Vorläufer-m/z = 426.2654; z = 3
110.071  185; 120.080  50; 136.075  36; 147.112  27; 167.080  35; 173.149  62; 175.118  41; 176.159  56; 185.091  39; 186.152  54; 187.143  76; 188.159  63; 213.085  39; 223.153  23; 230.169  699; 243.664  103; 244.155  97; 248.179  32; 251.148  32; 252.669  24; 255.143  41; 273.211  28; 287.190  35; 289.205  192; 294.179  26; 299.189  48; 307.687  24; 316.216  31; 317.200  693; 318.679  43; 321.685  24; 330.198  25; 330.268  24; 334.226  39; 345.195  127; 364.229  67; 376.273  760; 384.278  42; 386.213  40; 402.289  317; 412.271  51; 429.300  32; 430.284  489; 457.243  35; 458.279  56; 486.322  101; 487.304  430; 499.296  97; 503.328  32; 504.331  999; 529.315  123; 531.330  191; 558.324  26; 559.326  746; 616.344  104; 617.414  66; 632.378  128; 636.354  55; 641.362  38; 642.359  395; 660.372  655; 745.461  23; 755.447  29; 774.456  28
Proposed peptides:
#1 [+229.1629]-SIETIQK[+229.1629]	99%
Molecular formula: C51[13C]8H103N11[15N]2O17
Monoisotopic mass: 1275.7804 Da
Precursor error: -4.7 ppm
Explained intensity: 76%
Backbone bonds with an ion: 6 of 6
Protein: Leucine-rich PPR motif-containing protein, mitochondrial (Lrpprc, Q5SGE0)
Protein's organism: Rattus norvegicus
Order not shown by the fragments: none
Annotated peaks: [(230.17, "intact tag"), (244.16, "y2-NH3^2"), (252.67, "y2^2"), (289.21, "a1"), (317.20, "b1"), (376.27, "y1"), (402.29, "a2"), (412.27, "b2-H2O"), (430.28, "b2"), (486.32, "y2-H2O"), (487.30, "y2-NH3"), (504.33, "y2"), (531.33, "a3"), (559.33, "b3"), (617.41, "y3"), (632.38, "a4"), (642.36, "b4-H2O"), (660.37, "b4"), (755.45, "b5-H2O")]
Probable co-eluting peptide: [+229.1629]-DIALHLNPR/3 at m/z 426.59, with y1 175.12, y3 386.21, b2 458.28, y4 499.30, b3 529.32, y5 636.35

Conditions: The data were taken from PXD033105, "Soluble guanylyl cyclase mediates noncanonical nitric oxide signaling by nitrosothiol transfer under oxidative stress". Species in the dataset: Mus musculus and Rattus norvegicus. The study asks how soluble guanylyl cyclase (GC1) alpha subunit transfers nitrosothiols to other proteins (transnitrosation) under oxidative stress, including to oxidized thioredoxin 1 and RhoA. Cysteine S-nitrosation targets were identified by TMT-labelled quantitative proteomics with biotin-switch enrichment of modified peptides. Cleavage enzyme: trypsin. Instrument used: Q Exactive HF.